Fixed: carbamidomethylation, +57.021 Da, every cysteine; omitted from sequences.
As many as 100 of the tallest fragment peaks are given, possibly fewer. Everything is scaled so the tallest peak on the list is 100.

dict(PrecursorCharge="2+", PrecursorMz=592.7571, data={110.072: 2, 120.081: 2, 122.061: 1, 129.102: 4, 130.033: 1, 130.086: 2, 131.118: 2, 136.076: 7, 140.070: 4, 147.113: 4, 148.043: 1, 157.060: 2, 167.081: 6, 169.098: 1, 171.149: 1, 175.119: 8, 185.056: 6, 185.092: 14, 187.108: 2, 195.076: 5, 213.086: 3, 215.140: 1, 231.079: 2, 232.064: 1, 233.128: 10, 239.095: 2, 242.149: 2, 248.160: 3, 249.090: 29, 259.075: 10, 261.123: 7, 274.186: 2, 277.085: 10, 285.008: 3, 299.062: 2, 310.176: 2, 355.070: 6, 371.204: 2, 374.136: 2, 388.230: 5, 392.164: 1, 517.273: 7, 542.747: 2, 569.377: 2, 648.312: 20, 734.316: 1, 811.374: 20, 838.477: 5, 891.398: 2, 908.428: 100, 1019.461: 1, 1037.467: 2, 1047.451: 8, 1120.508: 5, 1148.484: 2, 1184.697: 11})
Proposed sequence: M(+15.99)EPYMENVR (99%)
Formula: C49H77N13O17S2; Monoisotopic mass: 1183.5002 Da; Precursor mass error: -0.4 ppm; Share of listed intensity explained: 67%; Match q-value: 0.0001; Protein's organism: Danio rerio; Neutral mass: 1183.500 Da; Order taken from the database: none
Fragment ions: 136.076 [immonium Y]; 175.119 [y1]; 213.086 [b2-CH4SO]; 233.128 [int PY-CO]; 249.090 [a2]; 259.075 [b2-H2O]; 261.123 [int PY]; 274.186 [y2]; 277.085 [b2]; 371.204 [y3-NH3]; 374.136 [b3]; 388.230 [y3]; 392.164 [int PYM]; 517.273 [y4]; 648.312 [y5]; 734.316 [int PYMENV]; 811.374 [y6]; 891.398 [y7-NH3]; 908.428 [y7]; 1019.461 [y8-H2O]; 1037.467 [y8]

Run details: The sample analysed here came from Danio rerio. Sample details: material: larval heads. Cleaved with trypsin. Recorded on Q Exactive. Fragment peaks have been charge-reduced to 1+ wherever their charge could be determined.